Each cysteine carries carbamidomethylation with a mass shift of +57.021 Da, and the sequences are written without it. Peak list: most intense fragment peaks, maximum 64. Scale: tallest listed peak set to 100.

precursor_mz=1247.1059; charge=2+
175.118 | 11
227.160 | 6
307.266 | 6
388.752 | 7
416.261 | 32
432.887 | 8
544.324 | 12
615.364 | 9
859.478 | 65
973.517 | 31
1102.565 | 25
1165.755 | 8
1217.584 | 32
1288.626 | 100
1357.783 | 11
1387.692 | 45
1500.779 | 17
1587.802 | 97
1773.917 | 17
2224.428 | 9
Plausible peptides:
* VSNGAGSM(+15.99)SVSLVADENPFAQGALR (very high)
Mods: oxidation on M8
Monoisotopic mass: 2492.1966 Da
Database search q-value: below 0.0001
Protein: Gelsolin (Gsn, P13020)
Protein's organism: Mus musculus
Annotated peaks:
- y1, 175.118
- y4, 416.261
- y5, 544.324
- y6, 615.364
- y8, 859.478
- y9, 973.517
- y10, 1102.565
- y11, 1217.584
- y12, 1288.626
- y13, 1387.692
- y14, 1500.779
- y15, 1587.802
- y17, 1773.917

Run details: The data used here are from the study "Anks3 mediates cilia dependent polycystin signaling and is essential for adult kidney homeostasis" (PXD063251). Species: Mus musculus. Sample conditions: strain: Pkd1 flox/flox; Pax8rtTA; TetOCre; material: primary kidney cell culture; extract: anti-Anks3 immunoprecipitate, 75 kDa gel band. The proteins were cleaved with trypsin. Instrument used: Q Exactive Plus.